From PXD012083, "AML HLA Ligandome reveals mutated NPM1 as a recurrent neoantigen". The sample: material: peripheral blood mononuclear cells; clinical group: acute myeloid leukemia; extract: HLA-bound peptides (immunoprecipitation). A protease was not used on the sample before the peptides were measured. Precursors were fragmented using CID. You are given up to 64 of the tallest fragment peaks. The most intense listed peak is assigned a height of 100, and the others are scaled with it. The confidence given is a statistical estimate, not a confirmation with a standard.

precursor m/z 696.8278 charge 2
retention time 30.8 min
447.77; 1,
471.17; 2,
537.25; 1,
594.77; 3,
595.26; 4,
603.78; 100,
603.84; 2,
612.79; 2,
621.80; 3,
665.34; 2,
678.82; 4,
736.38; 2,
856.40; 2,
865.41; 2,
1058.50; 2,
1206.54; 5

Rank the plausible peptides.
SVPDEEAKTTTTN
Conf.: very strong

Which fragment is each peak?
537.25 y5 | 665.34 y6 | 736.38 y7 | 865.41 y8 | 1206.54 y11 | 603.78 y11^2 | 856.40 b8 | 1058.50 b10 | 594.77 y11-H2O^2 | 595.26 y11-NH3^2 | 621.80 b12-H2O^2 | 471.17 int(PDEE)

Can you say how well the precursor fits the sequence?
The theoretical m/z is 696.8281, which gives an error of -0.4 ppm.

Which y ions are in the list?
y5, y6, y7, y8 and y11.

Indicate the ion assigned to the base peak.
The ion at m/z 603.78 is y11^2, corresponding to the last 11 residues (PDEEAKTTTTN), charge 2+.